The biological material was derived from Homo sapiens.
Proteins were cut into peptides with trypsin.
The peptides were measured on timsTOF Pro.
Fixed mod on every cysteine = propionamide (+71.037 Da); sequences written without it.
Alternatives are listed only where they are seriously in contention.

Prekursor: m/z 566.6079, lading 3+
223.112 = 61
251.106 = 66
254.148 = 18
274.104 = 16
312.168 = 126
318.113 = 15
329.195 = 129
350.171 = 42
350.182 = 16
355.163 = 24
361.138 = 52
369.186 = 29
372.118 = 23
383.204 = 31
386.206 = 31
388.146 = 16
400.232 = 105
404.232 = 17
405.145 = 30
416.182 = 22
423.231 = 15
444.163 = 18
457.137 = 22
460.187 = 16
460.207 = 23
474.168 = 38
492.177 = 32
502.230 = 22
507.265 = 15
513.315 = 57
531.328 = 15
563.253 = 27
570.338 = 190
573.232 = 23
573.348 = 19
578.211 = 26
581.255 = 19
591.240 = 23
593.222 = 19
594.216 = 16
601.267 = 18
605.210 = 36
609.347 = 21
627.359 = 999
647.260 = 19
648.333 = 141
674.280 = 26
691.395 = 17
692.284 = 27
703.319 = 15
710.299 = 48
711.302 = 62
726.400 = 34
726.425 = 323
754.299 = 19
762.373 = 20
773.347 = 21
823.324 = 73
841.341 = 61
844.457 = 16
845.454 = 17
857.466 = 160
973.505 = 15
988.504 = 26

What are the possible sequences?
SYVSSGEMMVGGLAPGR (prob. 99%)

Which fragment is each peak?
* 329.195 = y3
* 400.232 = y4
* 513.315 = y5
* 570.338 = y6
* 627.359 = y7
* 726.425 = y8
* 857.466 = y9
* 988.504 = y10
* 251.106 = b2
* 350.171 = b3
* 581.255 = b6
* 710.299 = b7
* 841.341 = b8
* 312.168 = y3-NH3
* 383.204 = y4-NH3
* 563.253 = b6-H2O
* 692.284 = b7-H2O
* 823.324 = b8-H2O
* 223.112 = a2
* 274.104 = int SGE
* 318.113 = int GEM
* 361.138 = int SSGE
* 405.145 = int SGEM

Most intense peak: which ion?
At m/z 627.359 the ion is y7, which denotes the last 7 residues (GGLAPGR), charge 1+.

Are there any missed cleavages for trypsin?
None were missed.

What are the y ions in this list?
y3, y4, y5, y6, y7, y8, y9 and y10.

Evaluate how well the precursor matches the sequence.
The theoretical m/z is 566.6044, which gives an error of +6.2 ppm.